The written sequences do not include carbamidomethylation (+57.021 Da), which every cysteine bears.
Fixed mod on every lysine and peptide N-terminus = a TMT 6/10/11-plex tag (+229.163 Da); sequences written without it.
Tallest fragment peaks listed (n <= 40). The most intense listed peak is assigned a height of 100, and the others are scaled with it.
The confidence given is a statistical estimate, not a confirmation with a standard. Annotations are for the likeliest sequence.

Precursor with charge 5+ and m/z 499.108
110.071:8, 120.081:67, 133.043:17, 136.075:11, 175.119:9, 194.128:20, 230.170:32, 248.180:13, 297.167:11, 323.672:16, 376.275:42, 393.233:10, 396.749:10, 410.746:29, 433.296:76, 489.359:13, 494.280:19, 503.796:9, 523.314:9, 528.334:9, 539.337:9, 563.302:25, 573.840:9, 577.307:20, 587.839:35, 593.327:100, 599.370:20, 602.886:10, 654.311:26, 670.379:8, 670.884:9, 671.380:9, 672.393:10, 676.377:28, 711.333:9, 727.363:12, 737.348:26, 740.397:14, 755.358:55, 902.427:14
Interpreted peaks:
y1: 376.275
y2: 489.359
y6(2+): 602.886
b5(2+): 523.314
b6(2+): 587.839
cleaved tag: 230.170
Interpretation: VKEETELTKEQLK
ID confidence: probable
Chemical formula: C100[13C]16H199N21[15N]4O33
Calculated monoisotopic mass: 2490.5080 Da
Intensity explained: 16%
Cleavages seen: 5 of 12
Source protein: 26S proteasome regulatory subunit rpn11-like protein (CTHT_0055580, G0SC18)
Protein positions: 262-274
Measured neutral mass: 2490.504 Da
Residues whose order the peaks leave open: V1-T5, T8-Q11
Likely co-fragmented peptide: YTCTFCGK, 3+, precursor 498.92. Ions: y2 433.296, b2 494.280, y3 593.327, b3 654.311, y4 740.397, b4 755.358, b5 902.427

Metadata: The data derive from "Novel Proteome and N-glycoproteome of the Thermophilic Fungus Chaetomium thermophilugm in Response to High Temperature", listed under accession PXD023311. The analysed material came from Thermochaetoides thermophila. Peptides were produced with trypsin as the protease. Fragmentation was carried out by HCD, with Q Exactive Plus as the instrument.